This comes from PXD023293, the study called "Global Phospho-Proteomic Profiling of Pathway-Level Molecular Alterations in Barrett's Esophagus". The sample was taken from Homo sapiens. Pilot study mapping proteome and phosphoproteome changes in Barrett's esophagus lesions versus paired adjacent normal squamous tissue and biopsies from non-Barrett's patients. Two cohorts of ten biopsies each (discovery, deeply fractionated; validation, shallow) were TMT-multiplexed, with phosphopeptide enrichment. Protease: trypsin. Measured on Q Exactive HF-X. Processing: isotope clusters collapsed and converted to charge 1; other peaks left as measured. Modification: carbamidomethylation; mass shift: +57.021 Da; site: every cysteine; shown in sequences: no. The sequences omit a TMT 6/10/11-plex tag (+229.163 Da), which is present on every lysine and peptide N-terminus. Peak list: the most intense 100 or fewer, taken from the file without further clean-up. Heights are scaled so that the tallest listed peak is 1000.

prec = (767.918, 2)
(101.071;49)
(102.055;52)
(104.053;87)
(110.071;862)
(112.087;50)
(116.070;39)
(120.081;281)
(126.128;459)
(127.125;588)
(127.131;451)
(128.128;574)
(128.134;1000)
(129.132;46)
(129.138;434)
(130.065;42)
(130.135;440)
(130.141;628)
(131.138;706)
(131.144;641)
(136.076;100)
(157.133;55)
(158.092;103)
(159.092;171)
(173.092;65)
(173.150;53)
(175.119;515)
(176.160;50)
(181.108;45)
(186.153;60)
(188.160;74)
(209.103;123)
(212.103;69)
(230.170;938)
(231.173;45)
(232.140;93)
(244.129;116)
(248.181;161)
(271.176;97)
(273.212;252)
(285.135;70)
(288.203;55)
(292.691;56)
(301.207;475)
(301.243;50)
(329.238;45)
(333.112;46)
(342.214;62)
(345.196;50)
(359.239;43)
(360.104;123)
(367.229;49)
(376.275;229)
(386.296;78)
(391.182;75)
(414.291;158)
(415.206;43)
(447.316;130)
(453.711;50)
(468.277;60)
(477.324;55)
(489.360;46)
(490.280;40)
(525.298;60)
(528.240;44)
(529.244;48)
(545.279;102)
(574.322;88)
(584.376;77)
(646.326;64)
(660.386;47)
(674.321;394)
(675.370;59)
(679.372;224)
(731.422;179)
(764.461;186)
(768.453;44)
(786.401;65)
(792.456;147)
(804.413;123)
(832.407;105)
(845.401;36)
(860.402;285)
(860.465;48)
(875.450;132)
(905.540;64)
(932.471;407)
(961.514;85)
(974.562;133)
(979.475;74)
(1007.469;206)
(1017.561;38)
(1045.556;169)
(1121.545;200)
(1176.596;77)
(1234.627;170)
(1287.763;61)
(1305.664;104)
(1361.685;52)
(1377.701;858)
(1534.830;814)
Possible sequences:
#1 AICTEAGLMALR, 99%
Matched intensity: 62%; Bonds covered: 11 of 11; Taxon: Homo sapiens; Neutral mass: 1533.821 Da; Residues the ladder does not order: none
What each peak is: 102.055 is imm. E; 104.053 is imm. M; 112.087 is imm. R-NH3; 126.128 is reporter ion; 127.125 is reporter ion; 127.131 is reporter ion; 128.128 is reporter ion; 128.134 is reporter ion; 129.132 is reporter ion; 129.138 is reporter ion; 130.135 is reporter ion; 130.141 is reporter ion; 131.138 is reporter ion; 131.144 is reporter ion; 158.092 is y1-NH3; 175.119 is y1; 230.170 is intact tag; 231.173 is intact tag iso1; 271.176 is y2-NH3; 273.212 is a1; 288.203 is y2; 301.207 is b1; 342.214 is y3-NH3; 359.239 is y3; 386.296 is a2; 414.291 is b2; 490.280 is y4; 574.322 is b3; 660.386 is y6; 675.370 is b4; 731.422 is y7; 786.401 is b5-H2O; 804.413 is b5; 860.465 is y8; 875.450 is b6; 932.471 is b7; 961.514 is y9; 1017.561 is a8; 1045.556 is b8; 1121.545 is y10; 1176.596 is b9; 1234.627 is y11; 1534.830 is prec